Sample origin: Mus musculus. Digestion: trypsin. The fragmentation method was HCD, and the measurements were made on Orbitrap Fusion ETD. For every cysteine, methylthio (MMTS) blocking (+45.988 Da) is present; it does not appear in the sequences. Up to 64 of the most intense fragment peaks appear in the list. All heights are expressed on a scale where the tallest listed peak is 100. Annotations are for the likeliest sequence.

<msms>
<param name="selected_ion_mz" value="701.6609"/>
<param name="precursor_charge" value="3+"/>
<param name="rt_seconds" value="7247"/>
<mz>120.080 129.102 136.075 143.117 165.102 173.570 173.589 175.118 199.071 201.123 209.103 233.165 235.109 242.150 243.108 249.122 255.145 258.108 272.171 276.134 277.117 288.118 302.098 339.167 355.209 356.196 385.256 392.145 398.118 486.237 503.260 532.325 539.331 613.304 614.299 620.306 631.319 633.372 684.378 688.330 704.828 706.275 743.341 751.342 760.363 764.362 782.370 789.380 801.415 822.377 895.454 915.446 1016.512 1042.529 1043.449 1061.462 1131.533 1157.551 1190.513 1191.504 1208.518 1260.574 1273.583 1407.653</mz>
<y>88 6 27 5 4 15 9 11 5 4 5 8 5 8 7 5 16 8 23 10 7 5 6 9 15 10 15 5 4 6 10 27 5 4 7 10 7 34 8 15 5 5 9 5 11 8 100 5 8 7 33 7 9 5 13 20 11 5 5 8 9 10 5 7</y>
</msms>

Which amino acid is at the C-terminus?
The residue is arginine (R).

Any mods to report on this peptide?
None.

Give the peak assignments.
- 120.08: immonium F
- 175.12: y1+
- 243.11: b2+
- 249.12: int. TF
- 255.15: y2-NH3+
- 258.11: int. QE
- 272.17: y2+
- 276.13: int. FQ
- 302.10: int. ADD
- 339.17: b3-NH3+
- 356.20: b3+
- 385.26: y3+
- 398.12: int. CTF
- 486.24: b4-NH3+
- 503.26: b4+
- 532.33: y4+
- 613.30: b5-H2O+
- 614.30: b5-NH3+
- 631.32: b5+
- 633.37: y5+
- 743.34: b6-NH3+
- 760.36: b6+
- 764.36: y6-H2O+
- 782.37: y6+
- 895.45: y7+
- 1042.53: y8+
- 1043.45: b9-H2O+
- 1061.46: b9+
- 1157.55: y9+
- 1190.51: b10-H2O+
- 1191.50: b10-NH3+
- 1208.52: b10+

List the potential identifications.
QNLFQEADDFLCTFLPR, very high

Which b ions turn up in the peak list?
b2, b3, b4, b5, b6, b9 and b10.

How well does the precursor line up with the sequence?
From the calculated m/z, 701.6607, an error of +0.4 ppm follows.

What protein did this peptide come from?
Proteasome activator complex subunit 2 (Psme2, P97372), residues 22 to 38.